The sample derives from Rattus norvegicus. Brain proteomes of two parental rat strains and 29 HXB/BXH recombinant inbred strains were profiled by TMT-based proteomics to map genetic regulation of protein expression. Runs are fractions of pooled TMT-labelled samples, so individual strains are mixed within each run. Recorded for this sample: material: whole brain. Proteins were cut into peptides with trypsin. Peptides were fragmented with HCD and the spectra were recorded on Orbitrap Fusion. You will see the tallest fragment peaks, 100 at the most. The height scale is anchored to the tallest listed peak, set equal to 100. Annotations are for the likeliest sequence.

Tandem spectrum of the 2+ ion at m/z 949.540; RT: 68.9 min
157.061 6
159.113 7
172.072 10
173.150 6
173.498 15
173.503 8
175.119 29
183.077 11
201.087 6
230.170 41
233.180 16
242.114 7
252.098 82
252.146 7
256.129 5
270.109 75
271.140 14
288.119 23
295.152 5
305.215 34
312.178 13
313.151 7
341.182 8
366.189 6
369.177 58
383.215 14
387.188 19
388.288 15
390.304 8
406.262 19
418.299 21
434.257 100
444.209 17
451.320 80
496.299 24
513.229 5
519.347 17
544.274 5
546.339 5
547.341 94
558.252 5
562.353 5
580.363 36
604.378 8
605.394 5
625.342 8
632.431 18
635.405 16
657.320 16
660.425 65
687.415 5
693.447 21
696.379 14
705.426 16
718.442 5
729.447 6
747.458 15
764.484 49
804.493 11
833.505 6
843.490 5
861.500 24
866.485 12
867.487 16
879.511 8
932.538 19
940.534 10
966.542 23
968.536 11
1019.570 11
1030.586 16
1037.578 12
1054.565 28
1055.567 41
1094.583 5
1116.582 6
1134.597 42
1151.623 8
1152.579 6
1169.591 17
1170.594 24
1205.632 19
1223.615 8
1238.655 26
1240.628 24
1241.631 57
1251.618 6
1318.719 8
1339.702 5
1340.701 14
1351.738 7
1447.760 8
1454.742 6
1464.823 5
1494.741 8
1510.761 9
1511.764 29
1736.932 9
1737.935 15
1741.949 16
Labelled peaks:
451.320  y1
580.363  y2
693.447  y3
764.484  y4
879.511  y5
966.542  y6
1037.578  y7
1151.623  y8
1238.655  y9
1351.738  y10
1464.823  y11
434.257  b1
547.341  b2
660.425  b3
747.458  b4
861.500  b5
932.538  b6
1019.570  b7
1134.597  b8
1205.632  b9
1318.719  b10
1447.760  b11
562.353  y2-18
729.447  b4-18
843.490  b5-18
1116.582  b8-18
406.262  a1
519.347  a2
632.431  a3
833.505  a5
940.534  prec-18^2+
387.188  internal SDAL
305.215  intact tag
Call: (tmtpro)-ELISNASDALEK(tmtpro) - very high, 99%
Modified residues: a TMTpro tag on the N-terminus and a TMTpro tag on K12 | Chemical formula: C70[13C]14H142N16[15N]4O28 | Theoretical neutral mass: 1897.0654 Da | Explained intensity: 44% | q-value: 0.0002 | Protein: Heat shock protein 75 kDa, mitochondrial (Trap1, Q5XHZ0) | Protein's organism: Rattus norvegicus | Neutral mass: 1897.065 Da